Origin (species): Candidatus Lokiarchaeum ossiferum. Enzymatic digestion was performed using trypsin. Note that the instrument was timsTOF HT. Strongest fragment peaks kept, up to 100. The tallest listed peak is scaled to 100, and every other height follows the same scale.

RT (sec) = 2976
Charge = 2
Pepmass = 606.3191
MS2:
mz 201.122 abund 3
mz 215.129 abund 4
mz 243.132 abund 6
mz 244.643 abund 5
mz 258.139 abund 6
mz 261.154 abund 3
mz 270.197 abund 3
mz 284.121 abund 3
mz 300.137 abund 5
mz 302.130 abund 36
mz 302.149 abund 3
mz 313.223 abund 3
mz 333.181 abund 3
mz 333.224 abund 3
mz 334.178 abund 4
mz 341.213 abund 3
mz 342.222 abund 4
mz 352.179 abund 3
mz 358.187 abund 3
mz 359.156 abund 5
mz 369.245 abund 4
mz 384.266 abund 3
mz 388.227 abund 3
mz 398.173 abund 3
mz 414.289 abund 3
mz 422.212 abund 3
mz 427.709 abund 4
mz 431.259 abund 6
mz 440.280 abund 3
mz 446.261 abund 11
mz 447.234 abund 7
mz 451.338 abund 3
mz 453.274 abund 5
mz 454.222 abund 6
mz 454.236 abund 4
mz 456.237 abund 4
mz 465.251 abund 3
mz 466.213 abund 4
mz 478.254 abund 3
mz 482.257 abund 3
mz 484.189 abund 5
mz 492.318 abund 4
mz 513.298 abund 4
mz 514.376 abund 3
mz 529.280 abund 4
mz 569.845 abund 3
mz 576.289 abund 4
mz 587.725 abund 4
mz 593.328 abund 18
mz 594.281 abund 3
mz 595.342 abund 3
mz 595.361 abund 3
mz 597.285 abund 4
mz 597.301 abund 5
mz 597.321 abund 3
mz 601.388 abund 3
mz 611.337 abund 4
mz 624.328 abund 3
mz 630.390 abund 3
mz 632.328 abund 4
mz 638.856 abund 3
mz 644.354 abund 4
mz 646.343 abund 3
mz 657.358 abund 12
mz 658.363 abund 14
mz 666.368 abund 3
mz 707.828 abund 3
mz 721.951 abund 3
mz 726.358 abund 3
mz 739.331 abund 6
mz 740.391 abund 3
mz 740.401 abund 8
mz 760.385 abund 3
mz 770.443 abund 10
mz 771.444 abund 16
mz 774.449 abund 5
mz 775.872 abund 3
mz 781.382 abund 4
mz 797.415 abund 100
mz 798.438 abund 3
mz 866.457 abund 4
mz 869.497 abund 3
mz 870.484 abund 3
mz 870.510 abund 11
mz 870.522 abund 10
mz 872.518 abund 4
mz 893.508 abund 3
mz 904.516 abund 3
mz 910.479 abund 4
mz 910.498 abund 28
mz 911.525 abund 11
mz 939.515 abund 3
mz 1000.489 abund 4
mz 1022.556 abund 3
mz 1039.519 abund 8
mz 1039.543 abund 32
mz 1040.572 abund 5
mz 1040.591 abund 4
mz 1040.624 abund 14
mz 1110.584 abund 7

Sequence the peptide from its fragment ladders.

Precursor (2+) at m/z 606.3191: neutral mass 1210.624 Da.

y ladder, starting at 19.018 for water plus a proton, read from the C-terminus:
y ion 333.181: +314.163 = a gap that may be K + W (this step gives no order)
y ion 446.261: +113.080 = L/I
y ion 593.328: +147.067 = F
y ion 740.401: +147.073 = F
y ion 797.415: +57.014 = G
y ion 910.498: +113.083 = L/I
y ion 1039.543: +129.045 = E
y ion 1110.584: +71.041 = A
From the last y ion to the whole peptide (MH+): 101.05 = T

So far the sequence reads TAELGFFL<314.163>, with masses in place of the unread parts. Any L could be I.

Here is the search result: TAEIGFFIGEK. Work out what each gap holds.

The gap of 314.163 is GEK, calculated 314.159.
The peptide's calculated mass is 1210.623 Da.

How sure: 0.99
Fragment annotation:
284.121 → b3-H2O
302.130 → b3
333.181 → y3
446.261 → y4
447.234 → y8-NH3 2+
454.236 → b5-H2O
465.251 → internal IGFF
593.328 → y5
597.321 → p-H2O 2+
740.401 → y6
797.415 → y7
910.498 → y8
1039.543 → y9
1110.584 → y10